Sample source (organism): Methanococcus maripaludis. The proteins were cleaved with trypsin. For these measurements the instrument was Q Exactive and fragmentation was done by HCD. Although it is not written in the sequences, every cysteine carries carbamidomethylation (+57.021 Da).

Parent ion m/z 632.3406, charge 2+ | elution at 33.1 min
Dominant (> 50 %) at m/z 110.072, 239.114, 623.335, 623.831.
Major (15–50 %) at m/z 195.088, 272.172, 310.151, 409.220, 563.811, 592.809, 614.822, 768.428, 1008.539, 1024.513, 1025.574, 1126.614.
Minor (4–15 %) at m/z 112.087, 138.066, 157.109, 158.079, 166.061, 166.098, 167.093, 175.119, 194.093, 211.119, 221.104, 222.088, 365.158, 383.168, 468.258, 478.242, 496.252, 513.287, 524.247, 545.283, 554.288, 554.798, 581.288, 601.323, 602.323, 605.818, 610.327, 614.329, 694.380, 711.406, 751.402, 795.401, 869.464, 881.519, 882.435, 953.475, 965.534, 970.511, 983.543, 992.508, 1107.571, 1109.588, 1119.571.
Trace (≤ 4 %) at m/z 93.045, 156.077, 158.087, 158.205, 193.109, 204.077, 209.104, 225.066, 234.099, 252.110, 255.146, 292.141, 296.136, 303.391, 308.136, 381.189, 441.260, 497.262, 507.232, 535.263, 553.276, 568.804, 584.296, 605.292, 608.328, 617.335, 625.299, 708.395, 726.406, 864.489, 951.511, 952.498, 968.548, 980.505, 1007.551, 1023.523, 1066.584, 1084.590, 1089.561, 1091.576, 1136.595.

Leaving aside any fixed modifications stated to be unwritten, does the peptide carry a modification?
None.

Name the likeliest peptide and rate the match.
* HTGSIGPWRPR [near certain, 99%]

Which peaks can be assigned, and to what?
y1 (175.119); y2 (272.172); y5 (711.406); y6 (768.428); y7 (881.519); y7++ (441.260); y8 (968.548); y9 (1025.574); y9++ (513.287); y10 (1126.614); y10++ (563.811); b2 (239.114); b3 (296.136); b4 (383.168); b5 (496.252); b6 (553.276); b9 (992.508); b10 (1089.561); b10++ (545.283); y1-H2O (157.109); y2-NH3 (255.146); y5-NH3 (694.380); y6-NH3 (751.402); y7-NH3 (864.489); y8-NH3 (951.511); y9-H2O (1007.551); y9-NH3 (1008.539); y10-NH3 (1109.588); b2-H2O (221.104); b4-H2O (365.158); b5-H2O (478.242); b6-H2O (535.263); a2 (211.119); a5 (468.258); precursor-H2O++ (623.335); precursor-NH3++ (623.831); internal GPWR (497.262); imm H (110.072); imm R-NH3 (112.087)

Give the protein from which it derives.
Large ribosomal subunit protein uL3 (rpl3, Q6LX10), residues 230 to 240.

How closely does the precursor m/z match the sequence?
With a calculated m/z of 632.3389, the error comes to +2.7 ppm.